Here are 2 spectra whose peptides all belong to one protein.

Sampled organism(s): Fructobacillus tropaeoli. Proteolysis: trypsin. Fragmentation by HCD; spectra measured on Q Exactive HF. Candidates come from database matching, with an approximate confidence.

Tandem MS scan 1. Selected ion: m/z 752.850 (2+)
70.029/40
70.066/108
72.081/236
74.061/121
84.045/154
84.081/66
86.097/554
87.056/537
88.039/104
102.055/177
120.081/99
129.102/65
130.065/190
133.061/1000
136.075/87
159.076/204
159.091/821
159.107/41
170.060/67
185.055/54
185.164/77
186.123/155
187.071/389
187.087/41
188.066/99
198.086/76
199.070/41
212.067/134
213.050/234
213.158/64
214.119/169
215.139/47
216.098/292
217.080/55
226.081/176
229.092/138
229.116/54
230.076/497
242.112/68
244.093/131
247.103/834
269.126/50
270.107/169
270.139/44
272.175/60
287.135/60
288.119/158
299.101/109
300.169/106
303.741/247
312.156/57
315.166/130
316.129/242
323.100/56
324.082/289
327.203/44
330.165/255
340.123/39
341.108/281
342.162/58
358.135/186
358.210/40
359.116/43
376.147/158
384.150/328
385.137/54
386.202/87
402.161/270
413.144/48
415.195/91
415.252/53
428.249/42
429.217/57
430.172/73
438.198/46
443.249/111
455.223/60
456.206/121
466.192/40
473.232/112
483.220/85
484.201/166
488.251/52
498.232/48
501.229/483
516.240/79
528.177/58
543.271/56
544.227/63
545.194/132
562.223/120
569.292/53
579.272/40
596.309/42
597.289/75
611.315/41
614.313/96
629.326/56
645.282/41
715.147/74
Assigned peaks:
133.061: y1 +N
247.103: y2 +N
376.147: y3 +E
562.223: y4 +W
187.071: b2 +DA
288.119: b3 +T
402.161: b4 +N
501.229: b5 +V
614.313: b6 +L
229.092: y2-H2O
230.076: y2-NH3
358.135: y3-H2O
359.116: y3-NH3
545.194: y4-NH3
270.107: b3-H2O
384.150: b4-H2O
385.137: b4-NH3
483.220: b5-H2O
484.201: b5-NH3
597.289: b6-NH3
88.039: a1
159.076: a2
473.232: a5
185.164: int(VL-CO)
186.123: int(NV-CO)
198.086: int(TN-H2O)
199.070: int(TD-H2O)
213.158: int(VL)
214.119: int(NV)
215.139: int(LT)
216.098: int(TN)
217.080: int(TD)
226.081: int(EN-H2O)
229.116: int(DL)
244.093: int(EN)
269.126: int(ATN-H2O)
272.175: int(LW-CO)
287.135: int(ATN)
300.169: int(LW)
312.156: int(LTD-H2O)
315.166: int(TNV)
316.129: int(WE)
327.203: int(NVL)
330.165: int(LTD)
386.202: int(ATNV)
415.195: int(DLW)
428.249: int(TNVL)
430.172: int(WEN)
443.249: int(LTDL)
516.240: int(TDLW)
72.081: immonium V
74.061: immonium T
84.045: immonium E-H2O
86.097: immonium L/I
87.056: immonium N
102.055: immonium E
159.091: immonium W
Top hit: DATNVLTDLWENN (confident, 99%)

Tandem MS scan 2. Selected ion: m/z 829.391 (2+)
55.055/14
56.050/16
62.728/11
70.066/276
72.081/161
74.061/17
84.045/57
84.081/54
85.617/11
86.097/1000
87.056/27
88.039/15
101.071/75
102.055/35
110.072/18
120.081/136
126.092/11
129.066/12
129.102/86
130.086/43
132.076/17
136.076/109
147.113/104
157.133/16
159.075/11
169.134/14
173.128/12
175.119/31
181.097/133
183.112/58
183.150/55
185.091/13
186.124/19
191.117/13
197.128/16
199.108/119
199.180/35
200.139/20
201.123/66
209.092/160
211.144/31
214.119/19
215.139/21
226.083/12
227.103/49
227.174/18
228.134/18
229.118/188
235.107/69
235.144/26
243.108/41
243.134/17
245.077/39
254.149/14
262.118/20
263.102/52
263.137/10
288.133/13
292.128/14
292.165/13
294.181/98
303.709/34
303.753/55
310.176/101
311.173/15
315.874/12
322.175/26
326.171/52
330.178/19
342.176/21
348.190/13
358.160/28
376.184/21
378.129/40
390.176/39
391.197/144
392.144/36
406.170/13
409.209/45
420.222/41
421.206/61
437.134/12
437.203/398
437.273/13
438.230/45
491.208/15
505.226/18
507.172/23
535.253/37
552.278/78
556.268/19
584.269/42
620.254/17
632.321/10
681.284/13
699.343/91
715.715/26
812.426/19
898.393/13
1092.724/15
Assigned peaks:
147.113: y1 +K
310.176: y2 +Y
438.230: y3 +Q
552.278: y4 +N
699.343: y5 +F
812.426: y6 +I
227.103: b2 +EP
129.102: y1-H2O
130.086: y1-NH3
292.165: y2-H2O
420.222: y3-H2O
421.206: y3-NH3
535.253: y4-NH3
209.092: b2-H2O
322.175: b3-H2O
437.203: b4-H2O
584.269: b5-H2O
102.055: a1
199.108: a2
183.150: int(PL-CO)
201.123: int(LD-CO)
211.144: int(PL)
215.139: int(EI-CO)
229.118: int(LD)
235.107: int(DF-CO)
243.108: int(NQ)
243.134: int(EI)
245.077: int(DE)
262.118: int(FN)
263.102: int(DF)
292.128: int(QY)
326.171: int(PLD)
358.160: int(DEI)
376.184: int(LDF)
378.129: int(DFD)
390.176: int(FNQ)
392.144: int(FDE)
406.170: int(NQY)
505.226: int(FDEI)
507.172: int(DFDE)
70.066: immonium P
84.045: immonium E-H2O
84.081: immonium K-NH3
86.097: immonium L/I
87.056: immonium N
88.039: immonium D
101.071: immonium Q
120.081: immonium F
136.076: immonium Y
Top hit: EPLDFDEIFNQYK (confident, 99%)

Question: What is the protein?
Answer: Adenylosuccinate synthetase (purA, A0ABN9YI06).

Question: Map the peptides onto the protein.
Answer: EPLDFDEIFNQYK (177-189), DATNVLTDLWENN (417-429).

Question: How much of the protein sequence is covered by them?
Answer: 26 of 429 amino acid residues (6%).